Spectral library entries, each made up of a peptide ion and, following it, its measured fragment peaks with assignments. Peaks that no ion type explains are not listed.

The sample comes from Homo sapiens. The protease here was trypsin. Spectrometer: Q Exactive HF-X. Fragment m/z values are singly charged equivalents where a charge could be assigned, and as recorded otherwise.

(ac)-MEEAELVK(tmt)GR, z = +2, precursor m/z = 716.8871
102.055,0.144 <imm(E)>
104.053,0.049 <imm(M)>
112.087,0.033 <imm(R-NH3)>
146.063,0.115 <a1>
158.093,0.025 <y1-NH3>
174.058,0.188 <b1>
175.119,0.118 <y1>
201.087,0.038 <int(EA)>
230.170,0.262 <cleaved tag>
231.098,0.022 <int(EE-CO)>
232.141,0.043 <y2>
241.082,0.044 <int(EE-H2O)>
259.092,0.155 <int(EE)>
303.101,0.182 <b2>
312.119,0.025 <int(EEA-H2O)>
330.130,0.053 <int(EEA)>
432.144,0.148 <b3>
459.173,0.019 <int(EEAE)>
465.801,0.020 <y6^2>
503.181,0.132 <b4>
572.372,0.078 <y3-NH3>
589.399,0.036 <y3>
621.357,0.031 <y9-H2O^2>
632.223,0.078 <b5>
671.441,0.048 <y4-NH3>
688.468,0.053 <y4>
745.307,0.016 <b6>
784.526,0.044 <y5-NH3>
801.551,0.208 <y5>
913.570,0.033 <y6-NH3>
930.594,0.088 <y6>
984.606,0.022 <y7-NH3>
1001.631,0.271 <y7>
1112.663,0.036 <y8-H2O>
1130.675,0.170 <y8>
1259.718,0.134 <y9>
1432.768,1.000 <prec>
Confidence: firm, 99%

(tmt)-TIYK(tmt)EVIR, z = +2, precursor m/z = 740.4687
112.087,0.072 <imm(R-NH3)>
136.075,0.042 <imm(Y)>
157.108,0.040 <y1-H2O>
158.092,0.138 <y1-NH3>
175.119,1.000 <y1>
230.170,0.536 <cleaved tag>
271.177,0.324 <y2-NH3>
288.203,0.075 <y2>
331.217,0.087 <b1>
387.272,0.071 <y3>
444.301,0.042 <b2>
731.464,0.060 <prec-H2O^2>
1036.627,0.032 <y6>
1093.663,0.162 <b5>
1149.710,0.054 <y7>
1192.734,0.133 <b6>
1305.817,0.048 <b7>
Confidence: firm, 98%

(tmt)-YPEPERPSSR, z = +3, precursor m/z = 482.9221
112.087,0.205 <imm(R-NH3)>
136.076,0.259 <imm(Y)>
158.092,0.194 <y1-NH3>
175.119,0.934 <y1>
199.108,0.258 <int(PE-CO)>
223.622,0.048 <y4^2>
227.103,0.292 <int(PE)>
230.170,1.000 <cleaved tag>
301.672,0.143 <y5^2>
349.183,0.048 <y3>
365.238,0.180 <a1>
383.203,0.056 <int(PER)>
393.233,0.879 <b1>
428.225,0.055 <y4-H2O>
429.209,0.088 <y4-NH3>
446.236,0.617 <y4>
519.256,0.050 <y9-NH3^2>
585.310,0.127 <y5-NH3>
591.334,0.161 <a3>
619.329,0.426 <b3>
714.353,0.141 <y6-NH3>
811.405,0.571 <y7-NH3>
828.432,0.934 <y7>
1054.527,0.588 <y9>
Confidence: firm, 99%

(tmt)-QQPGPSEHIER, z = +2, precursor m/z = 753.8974
110.071,0.125 <imm(H)>
112.087,0.014 <imm(R-NH3)>
158.092,0.024 <y1-NH3>
175.119,0.204 <y1>
223.155,0.012 <int(HI-CO)>
230.170,0.197 <cleaved tag>
251.150,0.024 <int(HI)>
287.135,0.012 <y2-NH3>
304.161,0.027 <y2>
330.233,0.114 <a1>
358.229,0.312 <b1>
417.246,0.018 <y3>
458.292,0.088 <a2>
468.209,0.012 <int(PGPSE)>
486.287,0.324 <b2>
554.304,0.126 <y4>
566.279,0.018 <y10-H2O^2>
602.321,0.019 <b9^2>
605.269,0.031 <int(PGPSEH)>
640.362,0.040 <b4>
666.840,0.024 <b10^2>
744.891,0.016 <prec-H2O^2>
824.447,0.015 <b6>
867.433,0.035 <y7>
924.453,0.038 <y8>
925.493,0.013 <a7>
953.490,0.113 <b7>
1004.481,0.042 <y9-NH3>
1021.506,0.381 <y9>
1062.552,0.067 <a8>
1072.543,0.032 <b8-H2O>
1090.548,0.181 <b8>
1131.552,0.024 <y10-H2O>
1132.540,0.073 <y10-NH3>
1149.564,0.067 <y10>
1332.669,0.029 <b10>
1506.786,1.000 <prec>
Confidence: firm, 99%

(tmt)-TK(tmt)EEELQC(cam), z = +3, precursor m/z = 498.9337
101.071,0.109 <imm(Q)>
102.055,0.097 <imm(E)>
133.043,0.130 <imm(C(cam))>
179.048,0.383 <y1>
230.170,0.302 <cleaved tag>
289.096,0.077 <y2-H2O>
290.081,0.128 <y2-NH3>
688.475,0.035 <b2>
817.518,0.101 <b3>
918.566,0.121 <a4>
946.561,0.403 <b4>
1047.609,0.561 <a5>
1057.594,0.030 <b5-H2O>
1075.604,1.000 <b5>
1160.693,0.196 <a6>
1188.688,0.128 <b6>
1288.752,0.027 <a7>
1316.744,0.030 <b7>
Confidence: firm, 99%